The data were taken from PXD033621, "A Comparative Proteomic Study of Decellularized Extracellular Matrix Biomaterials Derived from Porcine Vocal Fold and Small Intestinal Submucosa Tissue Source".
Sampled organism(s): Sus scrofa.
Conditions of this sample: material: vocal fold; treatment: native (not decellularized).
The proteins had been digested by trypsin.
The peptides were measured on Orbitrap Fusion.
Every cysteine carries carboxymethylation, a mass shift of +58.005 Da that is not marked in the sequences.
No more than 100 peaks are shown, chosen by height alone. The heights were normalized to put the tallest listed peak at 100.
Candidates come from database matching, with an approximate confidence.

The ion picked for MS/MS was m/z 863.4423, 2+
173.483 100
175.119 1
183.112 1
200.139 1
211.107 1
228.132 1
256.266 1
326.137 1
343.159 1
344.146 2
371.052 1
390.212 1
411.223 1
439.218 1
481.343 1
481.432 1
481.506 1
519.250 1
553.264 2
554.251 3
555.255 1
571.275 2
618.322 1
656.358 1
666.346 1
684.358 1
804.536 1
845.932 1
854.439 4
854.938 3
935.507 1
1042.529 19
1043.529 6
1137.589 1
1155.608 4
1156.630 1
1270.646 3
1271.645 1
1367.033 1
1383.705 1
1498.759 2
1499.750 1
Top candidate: QVDLDLPNNVVEGSAR
ID confidence: firm
Lower-ranked matches: -
Modifications: none
Calculated mass: 1724.8693 Da
Explained intensity: 38%
Bond coverage: 9 of 15
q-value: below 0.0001
Order not shown by the fragments: Q1-V2, P7-V10, G13-A15
Annotated peaks: y(10) (1042.529), y(10) M+1 (1043.529), prec-H2O^2 (854.439), y(11) (1155.608), prec-H2O^2 M+1 (854.938), b(5)-NH3 (554.251), y(12) (1270.646), y(14) (1498.759), internal DLD (344.146), b(5) (571.275), b(5)-H2O (553.264), y(13) (1383.705), y(4) (390.212), b(4)-NH3 (439.218), y(6) (618.322), a(2) (200.139), y(12) M+1 (1271.645), b(3) (343.159), y(5) (519.250), b(6) (684.358), b(6)-H2O (666.346), y(1) (175.119), a(6) (656.358), y(14) M+1 (1499.750), b(3)-NH3 (326.137), b(2) (228.132), y(11)-H2O (1137.589), b(5)-NH3 M+1 (555.255), b(2)-NH3 (211.107)